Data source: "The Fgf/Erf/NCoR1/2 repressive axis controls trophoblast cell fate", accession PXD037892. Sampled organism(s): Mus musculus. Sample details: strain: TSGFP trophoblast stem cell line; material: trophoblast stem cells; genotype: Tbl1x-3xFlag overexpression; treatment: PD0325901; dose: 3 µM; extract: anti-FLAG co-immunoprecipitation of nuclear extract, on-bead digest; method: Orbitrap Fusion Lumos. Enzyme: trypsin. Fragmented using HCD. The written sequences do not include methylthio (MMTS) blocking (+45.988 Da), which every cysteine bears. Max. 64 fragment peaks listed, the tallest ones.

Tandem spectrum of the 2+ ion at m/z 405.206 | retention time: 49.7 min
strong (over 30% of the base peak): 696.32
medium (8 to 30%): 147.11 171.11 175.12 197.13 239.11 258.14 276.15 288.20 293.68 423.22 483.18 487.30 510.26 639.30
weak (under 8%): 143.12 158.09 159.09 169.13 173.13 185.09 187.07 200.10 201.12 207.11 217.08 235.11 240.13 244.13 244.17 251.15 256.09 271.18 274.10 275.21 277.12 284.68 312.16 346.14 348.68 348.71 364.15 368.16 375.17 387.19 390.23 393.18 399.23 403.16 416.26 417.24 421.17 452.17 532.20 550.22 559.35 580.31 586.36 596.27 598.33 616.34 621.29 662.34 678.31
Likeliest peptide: LGESFEK, 99%
Mods: none
Calculated monoisotopic mass: 808.3967 Da
Intensity explained: 57%
Peak annotations: 143.12: a2, 147.11: y1, 171.11: b2, 187.07: int. GE, 207.11: int. SF-CO, 217.08: int. ES, 235.11: int. SF, 256.09: int. GES-H2O, 258.14: y2-H2O, 274.10: int. GES, 276.15: y2, 277.12: int. FE, 346.14: int. ESF-H2O, 364.15: int. ESF, 387.19: b4, 421.17: int. GESF, 423.22: y3, 510.26: y4, 621.29: y5-H2O, 639.30: y5, 678.31: y6-H2O, 696.32: y6